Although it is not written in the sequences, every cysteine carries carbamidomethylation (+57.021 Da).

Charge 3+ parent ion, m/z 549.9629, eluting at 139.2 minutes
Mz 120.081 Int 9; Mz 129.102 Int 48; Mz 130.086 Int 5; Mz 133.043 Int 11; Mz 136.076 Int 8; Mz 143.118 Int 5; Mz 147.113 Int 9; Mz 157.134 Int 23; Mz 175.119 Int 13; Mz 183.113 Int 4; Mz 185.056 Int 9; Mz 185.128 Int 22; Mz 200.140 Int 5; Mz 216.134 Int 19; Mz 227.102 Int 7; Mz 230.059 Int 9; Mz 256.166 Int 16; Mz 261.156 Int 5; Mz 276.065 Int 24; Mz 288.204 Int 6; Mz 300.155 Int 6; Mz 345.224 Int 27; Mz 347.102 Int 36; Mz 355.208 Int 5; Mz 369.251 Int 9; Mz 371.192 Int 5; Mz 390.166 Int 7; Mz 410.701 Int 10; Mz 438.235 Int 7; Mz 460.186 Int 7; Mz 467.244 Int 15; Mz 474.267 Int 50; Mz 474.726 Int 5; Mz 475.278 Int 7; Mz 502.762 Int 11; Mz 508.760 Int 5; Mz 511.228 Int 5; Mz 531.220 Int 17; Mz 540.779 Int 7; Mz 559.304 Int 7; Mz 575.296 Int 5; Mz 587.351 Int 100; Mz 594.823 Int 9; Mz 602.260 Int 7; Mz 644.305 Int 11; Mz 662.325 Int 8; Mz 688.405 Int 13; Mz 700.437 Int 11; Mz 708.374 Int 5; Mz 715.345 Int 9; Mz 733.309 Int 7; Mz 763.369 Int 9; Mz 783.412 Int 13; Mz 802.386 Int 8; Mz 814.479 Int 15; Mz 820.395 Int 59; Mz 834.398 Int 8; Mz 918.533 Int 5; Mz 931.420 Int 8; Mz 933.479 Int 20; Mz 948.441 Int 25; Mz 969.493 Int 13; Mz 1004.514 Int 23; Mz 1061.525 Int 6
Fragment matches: 175.119 is y1 +R; 288.204 is y2 +L; 345.224 is y3 +G; 474.267 is y4 +E; 587.351 is y5 +L; 700.437 is y6 +I; 814.479 is y7 +N; 216.134 is b2 +SK; 834.398 is b7; 948.441 is b8 +N; 474.726 is b8++; 1061.525 is b9 +I; 594.823 is y10-H2O++; 931.420 is b8-NH3; 300.155 is internal-LEG; 390.166 is internal-PEY; 136.076 is Y immonium
Interpretation: SKPEYTQNILEGLR (very strong, 99%)
Formula: C72H118N20O24 | Calculated mass: 1646.8628 Da | Share of listed intensity explained: 36% | Neutral mass: 1646.867 Da | Order not fixed by the main ion series: S1-K2, P3-Q7
Apparently also in the isolation window: CDALAIAIGTSHGAYK (3+), giving 147.113 is y1; 276.065 is b2; 347.102 is b3; 438.235 is y4; 460.186 is b4; 531.220 is b5; 575.296 is y5; 644.305 is b6; 662.325 is y6; 715.345 is b7; 763.369 is y7; 820.395 is y8; 933.479 is y9; 1004.514 is y10

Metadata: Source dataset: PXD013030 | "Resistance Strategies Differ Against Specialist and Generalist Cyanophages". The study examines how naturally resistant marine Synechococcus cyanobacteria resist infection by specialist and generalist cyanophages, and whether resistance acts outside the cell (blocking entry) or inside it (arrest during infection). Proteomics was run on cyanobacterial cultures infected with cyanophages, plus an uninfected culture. Experimental condition: organism: Synechococcus; treatment: cyanophage infection. Proteins were subjected to digestion with trypsin. Mass spectrometer Q Exactive, fragmentation HCD.